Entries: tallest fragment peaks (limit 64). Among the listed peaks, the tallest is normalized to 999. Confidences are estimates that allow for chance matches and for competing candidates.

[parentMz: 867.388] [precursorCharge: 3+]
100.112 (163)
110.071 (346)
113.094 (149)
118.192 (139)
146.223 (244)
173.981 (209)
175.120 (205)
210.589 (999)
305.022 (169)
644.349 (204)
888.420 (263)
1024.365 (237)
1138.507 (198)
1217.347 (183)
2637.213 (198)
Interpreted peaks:
175.120 → y1 +R
644.349 → y6
888.420 → y8 +DE
1138.507 → y10 +SY
110.071 → imm H
Candidates:
1. DENEGQHMVHTALSYDEGPIAMR (60%)
Precursor neutral mass: 2599.142 Da

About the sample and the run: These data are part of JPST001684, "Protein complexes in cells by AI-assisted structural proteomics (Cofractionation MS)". Sample source (organism): Bacillus subtilis subsp. subtilis str. 168. Sample details: strain: 168. Protease used: trypsin. Note that the instrument was Q Exactive.